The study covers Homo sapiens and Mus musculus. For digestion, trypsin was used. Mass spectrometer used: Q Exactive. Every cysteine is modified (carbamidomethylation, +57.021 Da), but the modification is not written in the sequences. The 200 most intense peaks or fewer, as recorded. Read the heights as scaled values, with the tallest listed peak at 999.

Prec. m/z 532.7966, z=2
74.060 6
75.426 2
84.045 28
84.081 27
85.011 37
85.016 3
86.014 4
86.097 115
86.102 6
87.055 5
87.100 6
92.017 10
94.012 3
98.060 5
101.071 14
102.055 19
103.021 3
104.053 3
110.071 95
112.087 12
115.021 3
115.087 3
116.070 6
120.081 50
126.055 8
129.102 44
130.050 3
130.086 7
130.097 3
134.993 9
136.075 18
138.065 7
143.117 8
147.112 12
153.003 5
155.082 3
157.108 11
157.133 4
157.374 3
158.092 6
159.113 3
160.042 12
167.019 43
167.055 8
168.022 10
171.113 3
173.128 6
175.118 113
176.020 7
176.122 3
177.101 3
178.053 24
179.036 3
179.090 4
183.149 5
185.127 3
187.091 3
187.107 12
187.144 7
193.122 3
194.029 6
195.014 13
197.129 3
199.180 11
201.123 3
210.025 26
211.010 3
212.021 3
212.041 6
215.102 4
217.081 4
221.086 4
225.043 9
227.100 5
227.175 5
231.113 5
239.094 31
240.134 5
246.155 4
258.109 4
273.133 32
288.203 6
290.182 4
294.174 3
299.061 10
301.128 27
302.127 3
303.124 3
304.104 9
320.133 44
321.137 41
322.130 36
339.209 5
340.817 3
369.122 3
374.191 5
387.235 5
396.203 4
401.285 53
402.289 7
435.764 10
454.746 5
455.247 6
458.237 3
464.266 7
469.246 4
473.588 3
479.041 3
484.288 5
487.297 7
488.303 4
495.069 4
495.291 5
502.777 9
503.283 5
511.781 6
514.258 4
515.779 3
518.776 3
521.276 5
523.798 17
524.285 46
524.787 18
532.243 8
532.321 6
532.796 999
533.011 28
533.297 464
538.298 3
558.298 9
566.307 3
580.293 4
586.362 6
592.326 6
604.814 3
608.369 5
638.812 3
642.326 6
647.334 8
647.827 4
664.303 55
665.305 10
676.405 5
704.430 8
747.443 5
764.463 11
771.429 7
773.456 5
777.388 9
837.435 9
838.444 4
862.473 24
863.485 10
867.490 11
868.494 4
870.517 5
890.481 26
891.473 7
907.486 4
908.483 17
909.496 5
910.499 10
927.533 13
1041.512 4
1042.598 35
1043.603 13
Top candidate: HYILDLLR and a sodium ion in place of a proton (+21.982 Da), position not fixed by the fragments (confidence 90%)
Fragment ions: 532.796 = prec++, 533.297 = prec++ 13C, 86.097 = imm L/I, 175.118 = y1, 110.071 = imm H, 664.303 = b5, 401.285 = y3, 524.285 = prec-NH3++, 273.133 = a2, 301.128 = b2, 890.481 = b7, 862.473 = a7, 136.075 = imm Y, 524.787 = prec-NH3++ 13C, 927.533 = y7, 112.087 = imm R-NH3, 199.180 = int IL-CO, 157.108 = y1-H2O, 764.463 = y6, 910.499 = y7-NH3, 665.305 = b5 13C, 777.388 = b6, 464.266 = y7++, 402.289 = y3 13C, 87.100 = imm L/I 13C, 288.203 = y2, 158.092 = y1-NH3, 747.443 = y6-NH3, 227.175 = int IL, 396.203 = b3-H2O, 176.122 = y1 13C, 538.298 = y4